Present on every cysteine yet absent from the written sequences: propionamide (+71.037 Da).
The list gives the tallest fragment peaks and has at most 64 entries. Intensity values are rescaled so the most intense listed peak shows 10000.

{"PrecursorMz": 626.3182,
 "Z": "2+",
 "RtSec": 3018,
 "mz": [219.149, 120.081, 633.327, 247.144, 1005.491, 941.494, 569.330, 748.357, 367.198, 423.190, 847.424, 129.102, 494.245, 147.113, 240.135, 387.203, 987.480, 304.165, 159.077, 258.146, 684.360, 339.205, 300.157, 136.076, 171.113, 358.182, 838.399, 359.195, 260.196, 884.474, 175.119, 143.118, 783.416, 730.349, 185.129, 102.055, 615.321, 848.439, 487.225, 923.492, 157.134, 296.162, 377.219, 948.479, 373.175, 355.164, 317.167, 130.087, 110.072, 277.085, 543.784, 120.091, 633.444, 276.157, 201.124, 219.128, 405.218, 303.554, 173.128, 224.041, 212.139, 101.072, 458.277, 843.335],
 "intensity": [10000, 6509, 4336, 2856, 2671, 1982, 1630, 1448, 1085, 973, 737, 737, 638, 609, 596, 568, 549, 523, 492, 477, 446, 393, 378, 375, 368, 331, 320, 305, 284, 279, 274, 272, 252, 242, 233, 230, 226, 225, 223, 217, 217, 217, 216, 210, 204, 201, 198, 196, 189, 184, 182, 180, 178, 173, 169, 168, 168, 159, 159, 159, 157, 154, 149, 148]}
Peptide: FVGTVDPIM[+15.9949]EK, very high
Formula: C56H90N12O18S; Explained intensity: 84%; Bonds covered: 8 of 10; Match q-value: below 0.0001; Organism: Bos taurus
Annotation: 147.113 [y1]; 276.157 [y2]; 423.190 [y3]; 633.327 [y5]; 317.167 [y5 2+]; 748.357 [y6]; 847.424 [y7]; 948.479 [y8]; 1005.491 [y9]; 247.144 [b2]; 304.165 [b3]; 405.218 [b4]; 129.102 [y1-H2O]; 130.087 [y1-NH3]; 258.146 [y2-H2O]; 359.195 [y3-CH4SO]; 569.330 [y5-CH4SO]; 615.321 [y5-H2O]; 684.360 [y6-CH4SO]; 730.349 [y6-H2O]; 884.474 [y8-CH4SO]; 941.494 [y9-CH4SO]; 987.480 [y9-H2O]; 494.245 [y9-H2O 2+]; 543.784 [y10-H2O 2+]; 387.203 [b4-H2O]; 219.149 [a2]; 377.219 [a4]; 159.077 [int. GT]; 173.128 [int. TV-CO]; 201.124 [int. TV]; 277.085 [int. M[+15.9949]E]; 358.182 [int. PIM[+15.9949]]; 487.225 [int. PIM[+15.9949]E]; 102.055 [imm. E]; 120.081 [imm. F]

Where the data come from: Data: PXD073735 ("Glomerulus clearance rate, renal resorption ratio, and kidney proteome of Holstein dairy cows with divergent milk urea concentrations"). Sample: Bos taurus. Conditions of this sample: strain: German Holstein; material: kidney cortex and medulla; medium: total mixed ration, 15% crude protein. The digestion used trypsin. Instrument = Q Exactive HF.